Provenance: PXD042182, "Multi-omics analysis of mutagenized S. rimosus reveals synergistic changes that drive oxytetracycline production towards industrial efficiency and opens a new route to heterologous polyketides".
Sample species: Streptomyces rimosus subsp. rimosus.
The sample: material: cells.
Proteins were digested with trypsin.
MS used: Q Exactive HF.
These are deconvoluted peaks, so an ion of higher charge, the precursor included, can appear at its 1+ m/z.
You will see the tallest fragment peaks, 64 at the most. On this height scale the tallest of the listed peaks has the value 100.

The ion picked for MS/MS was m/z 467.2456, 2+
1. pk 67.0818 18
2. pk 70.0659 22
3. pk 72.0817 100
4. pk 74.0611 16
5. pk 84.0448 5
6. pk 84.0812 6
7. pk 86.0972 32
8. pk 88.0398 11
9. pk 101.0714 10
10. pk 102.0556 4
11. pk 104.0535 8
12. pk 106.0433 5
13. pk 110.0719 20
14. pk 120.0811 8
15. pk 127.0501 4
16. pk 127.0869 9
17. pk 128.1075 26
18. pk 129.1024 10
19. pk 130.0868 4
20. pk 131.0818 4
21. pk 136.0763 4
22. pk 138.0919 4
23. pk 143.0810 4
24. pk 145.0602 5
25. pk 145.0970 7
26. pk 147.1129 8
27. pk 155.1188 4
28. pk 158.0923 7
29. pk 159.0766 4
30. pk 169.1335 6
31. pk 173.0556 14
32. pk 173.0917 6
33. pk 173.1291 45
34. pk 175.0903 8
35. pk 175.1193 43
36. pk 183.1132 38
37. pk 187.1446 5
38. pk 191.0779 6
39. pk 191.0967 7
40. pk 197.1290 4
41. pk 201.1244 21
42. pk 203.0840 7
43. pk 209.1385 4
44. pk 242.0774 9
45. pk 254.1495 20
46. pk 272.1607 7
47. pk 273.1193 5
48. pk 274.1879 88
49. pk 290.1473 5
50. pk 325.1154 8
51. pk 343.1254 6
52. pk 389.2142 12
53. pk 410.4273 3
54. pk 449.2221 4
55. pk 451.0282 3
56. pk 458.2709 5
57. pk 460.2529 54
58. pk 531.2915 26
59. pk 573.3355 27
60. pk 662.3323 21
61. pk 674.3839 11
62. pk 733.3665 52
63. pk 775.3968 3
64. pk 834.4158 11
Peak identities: 72.0817 = immonium V, 74.0611 = immonium T, 88.0398 = immonium D, 104.0535 = immonium M, 143.0810 = int(AA), 145.0970 = int(TA-28), 158.0923 = y1-17, 173.0917 = int(TA), 173.1291 = a2, 175.0903 = int(AM-28), 175.1193 = y1, 183.1132 = b2-18, 201.1244 = b2, 203.0840 = int(AM), 254.1495 = b3-18, 272.1607 = b3, 274.1879 = y2, 389.2142 = y3, 460.2529 = y4, 531.2915 = y5, 662.3323 = y6, 733.3665 = y7, 834.4158 = y8
Top candidate: VTAMAADVR, 99%
Precursor error: +1.8 ppm | Share of listed intensity explained: 64% | Backbone bonds with an ion: 8 of 8 | Protein: Gamma-glutamyl phosphate reductase (proA3, A0ABY3ZBM5) | Position in protein: 82-90 | Taxon: Streptomyces rimosus